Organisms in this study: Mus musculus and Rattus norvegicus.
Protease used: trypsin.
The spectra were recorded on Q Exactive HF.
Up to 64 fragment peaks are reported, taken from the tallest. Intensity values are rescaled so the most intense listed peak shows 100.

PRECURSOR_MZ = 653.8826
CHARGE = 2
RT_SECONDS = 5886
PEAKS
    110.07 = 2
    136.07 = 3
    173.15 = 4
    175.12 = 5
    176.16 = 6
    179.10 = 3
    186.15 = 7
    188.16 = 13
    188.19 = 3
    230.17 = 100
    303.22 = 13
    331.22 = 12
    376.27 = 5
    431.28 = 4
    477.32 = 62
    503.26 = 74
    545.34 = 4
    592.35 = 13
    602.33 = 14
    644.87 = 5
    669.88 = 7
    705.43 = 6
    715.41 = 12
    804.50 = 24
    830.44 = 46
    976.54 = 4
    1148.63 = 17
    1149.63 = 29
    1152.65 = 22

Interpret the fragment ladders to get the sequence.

The precursor appears at m/z 653.8826 with charge 2+; its neutral mass is 1305.751 Da.

The y series goes from the C-terminus, and its starting value is water plus a proton (19.018):
y1 376.27: +357.25 = K(+229.16)
y2 477.32: +101.05 = T
y3 592.35: +115.03 = D
y4 705.43: +113.08 = L/I
y5 804.50: +99.07 = V
y7 976.54: +172.04 = a gap that could be D + G
From the end of the y ladder to the whole peptide (MH+): 330.22 = T with the terminal +229.16

b ladder, read from the N-terminal end, beginning with a proton (1.007):
b1 331.22: +330.21 = T with the terminal +229.16
b3 503.26: +172.04 = a gap that could be D + G
b4 602.33: +99.07 = V
b5 715.41: +113.08 = L/I
b6 830.44: +115.03 = D
Step from the last b ion to MH+ less water: 458.31 = a gap that could be K(+229.16) + T

From these steps alone: [TMT6plex]-T<gap 172.04>VLDTK[TMT6plex]. L = Leu or Ile.

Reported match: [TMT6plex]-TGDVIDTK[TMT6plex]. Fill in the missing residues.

GD weighs 172.048, for the gap of 172.04.
Calculated mass 1305.755 Da; observed 1305.751 Da.

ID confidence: confident, 99%
Matched peaks: tag ion = 230.17 | a1 = 303.22 | b1 = 331.22 | y1 = 376.27 | y2 = 477.32 | b3 = 503.26 | y3 = 592.35 | b4 = 602.33 | precursor-18^2 = 644.87 | y4 = 705.43 | b5 = 715.41 | y5 = 804.50 | b6 = 830.44 | y7 = 976.54